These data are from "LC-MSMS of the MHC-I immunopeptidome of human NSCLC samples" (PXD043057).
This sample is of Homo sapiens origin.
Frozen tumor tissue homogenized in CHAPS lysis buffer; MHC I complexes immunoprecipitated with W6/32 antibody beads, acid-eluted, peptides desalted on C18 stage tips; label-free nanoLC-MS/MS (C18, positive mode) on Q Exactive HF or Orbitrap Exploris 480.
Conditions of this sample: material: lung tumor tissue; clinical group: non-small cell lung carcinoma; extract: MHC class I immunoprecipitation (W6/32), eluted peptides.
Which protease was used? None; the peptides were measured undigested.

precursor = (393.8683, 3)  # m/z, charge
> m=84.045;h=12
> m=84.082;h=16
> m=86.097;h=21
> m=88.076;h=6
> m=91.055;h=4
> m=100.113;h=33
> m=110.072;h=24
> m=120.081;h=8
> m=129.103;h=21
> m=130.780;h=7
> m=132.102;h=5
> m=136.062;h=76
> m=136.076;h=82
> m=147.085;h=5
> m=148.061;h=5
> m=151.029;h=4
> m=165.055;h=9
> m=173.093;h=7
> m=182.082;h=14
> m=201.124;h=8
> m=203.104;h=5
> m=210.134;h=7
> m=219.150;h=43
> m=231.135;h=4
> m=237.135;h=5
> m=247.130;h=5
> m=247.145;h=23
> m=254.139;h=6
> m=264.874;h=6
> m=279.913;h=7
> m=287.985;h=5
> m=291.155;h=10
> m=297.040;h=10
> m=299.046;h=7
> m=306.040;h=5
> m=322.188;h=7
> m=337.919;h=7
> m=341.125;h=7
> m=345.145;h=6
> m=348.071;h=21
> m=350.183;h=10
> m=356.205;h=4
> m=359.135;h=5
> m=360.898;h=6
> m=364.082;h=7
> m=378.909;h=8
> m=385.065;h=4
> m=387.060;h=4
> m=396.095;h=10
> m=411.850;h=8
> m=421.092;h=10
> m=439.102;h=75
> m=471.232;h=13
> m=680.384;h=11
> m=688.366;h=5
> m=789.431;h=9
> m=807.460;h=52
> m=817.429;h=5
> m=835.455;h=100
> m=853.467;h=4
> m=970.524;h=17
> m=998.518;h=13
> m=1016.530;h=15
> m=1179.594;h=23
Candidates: {"RAQDKVHYY": "high"}
Mods: none
Elemental formula: C53H78N16O15
Theoretical neutral mass: 1178.5833 Da
Mass error: -0.2 ppm
Taxon: Homo sapiens
Order taken from the database: R1-Q3, K5-H7
Fragment annotation: {"b7": 835.455, "Imm-Y": 136.076, "a7": 807.460, "Imm-H": 110.072, "precursor": 1179.594, "a8": 970.524, "Imm-K-NH3": 84.082, "y1": 182.082, "b8": 998.518, "b4": 471.232, "Imm-Q-NH3": 84.045, "b6-H2O": 680.384, "b2-H2O": 210.134, "y2": 345.145, "b3": 356.205}